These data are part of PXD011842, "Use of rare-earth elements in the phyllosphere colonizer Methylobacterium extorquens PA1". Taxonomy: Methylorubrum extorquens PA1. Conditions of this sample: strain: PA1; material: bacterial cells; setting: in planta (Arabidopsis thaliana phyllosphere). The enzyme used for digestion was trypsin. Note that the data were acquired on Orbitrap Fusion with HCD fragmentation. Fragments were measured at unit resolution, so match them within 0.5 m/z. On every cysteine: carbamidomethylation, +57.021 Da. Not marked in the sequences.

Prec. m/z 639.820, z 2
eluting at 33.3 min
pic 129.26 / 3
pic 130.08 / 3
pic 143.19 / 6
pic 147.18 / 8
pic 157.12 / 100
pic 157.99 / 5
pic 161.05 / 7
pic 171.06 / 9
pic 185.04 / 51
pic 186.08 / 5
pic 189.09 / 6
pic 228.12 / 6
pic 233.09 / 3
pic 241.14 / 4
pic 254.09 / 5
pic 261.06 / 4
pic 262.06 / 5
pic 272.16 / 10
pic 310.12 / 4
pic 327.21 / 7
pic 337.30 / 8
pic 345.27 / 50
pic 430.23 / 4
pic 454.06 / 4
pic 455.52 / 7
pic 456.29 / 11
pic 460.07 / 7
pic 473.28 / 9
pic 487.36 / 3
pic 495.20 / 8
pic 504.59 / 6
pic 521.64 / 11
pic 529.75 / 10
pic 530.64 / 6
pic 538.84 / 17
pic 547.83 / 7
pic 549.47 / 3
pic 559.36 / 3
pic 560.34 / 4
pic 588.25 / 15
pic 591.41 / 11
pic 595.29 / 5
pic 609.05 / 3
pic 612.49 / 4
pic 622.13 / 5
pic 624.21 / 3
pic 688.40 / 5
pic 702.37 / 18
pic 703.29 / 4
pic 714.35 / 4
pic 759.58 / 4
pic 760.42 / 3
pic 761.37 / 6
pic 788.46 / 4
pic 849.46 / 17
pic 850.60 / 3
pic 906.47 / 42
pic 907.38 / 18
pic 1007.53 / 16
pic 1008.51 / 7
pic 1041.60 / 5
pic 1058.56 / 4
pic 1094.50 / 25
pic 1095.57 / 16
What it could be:
- ALSTGFNDQPTK, probability 0.99
Formula: C55H87N15O20; Monoisotopic mass: 1277.6252 Da; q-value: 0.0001; Measured neutral mass: 1277.625 Da
What each peak is: y1 (147.18), y3 (345.27), y4 (473.28), y5 (588.25), y6 (702.37), y7 (849.46), y8 (906.47), y9 (1007.53), y10 (1094.50), y10^2 (547.83), b2 (185.04), b3 (272.16), b5 (430.23), y3-H2O (327.21), y4-NH3 (456.29), y10-H2O^2 (538.84), b3-H2O (254.09), b6-H2O (559.36), b8-H2O (788.46), a2 (157.12), y6 13C (703.29), y7 13C (850.60), y8 13C (907.38), y9 13C (1008.51), y10 13C (1095.57)